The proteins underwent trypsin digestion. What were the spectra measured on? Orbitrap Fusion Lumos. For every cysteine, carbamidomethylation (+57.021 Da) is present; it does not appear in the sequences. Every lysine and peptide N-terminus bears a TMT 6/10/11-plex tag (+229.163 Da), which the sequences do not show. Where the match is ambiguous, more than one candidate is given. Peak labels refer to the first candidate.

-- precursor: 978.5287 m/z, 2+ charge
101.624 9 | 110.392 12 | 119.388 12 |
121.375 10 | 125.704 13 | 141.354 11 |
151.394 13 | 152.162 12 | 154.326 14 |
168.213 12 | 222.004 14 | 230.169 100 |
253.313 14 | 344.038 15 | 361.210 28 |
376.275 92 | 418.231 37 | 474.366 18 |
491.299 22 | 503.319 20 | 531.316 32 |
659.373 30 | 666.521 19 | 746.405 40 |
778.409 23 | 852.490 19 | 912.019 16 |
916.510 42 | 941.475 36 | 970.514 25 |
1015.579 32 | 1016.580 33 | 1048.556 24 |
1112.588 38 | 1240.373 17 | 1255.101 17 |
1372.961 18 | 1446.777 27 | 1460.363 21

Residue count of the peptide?
14 amino acid residues.

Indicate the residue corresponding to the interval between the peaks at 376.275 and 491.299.
The two peaks differ by 115.024; this matches aspartate (D), residue mass 115.027.

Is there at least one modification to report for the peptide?
The answer is no.

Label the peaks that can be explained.
m/z 230.169: whole tag
m/z 376.275: y1
m/z 916.510: b7
m/z 746.405: b5
m/z 418.231: b2
m/z 941.475: y6
m/z 1016.580: b8 isotope
m/z 531.316: b3
m/z 1015.579: b8
m/z 659.373: b4
m/z 361.210: b1
m/z 778.409: y5
m/z 491.299: y2
m/z 503.319: a3

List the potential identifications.
MGIQSVAVYSEADK
Est. probability: 99%
Also possible: n/a

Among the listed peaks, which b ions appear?
b1, b2, b3, b4, b5, b7 and b8.

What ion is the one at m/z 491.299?
The peak at m/z 491.299 is the ion y2, which here means the last 2 residues (DK), charge 1+.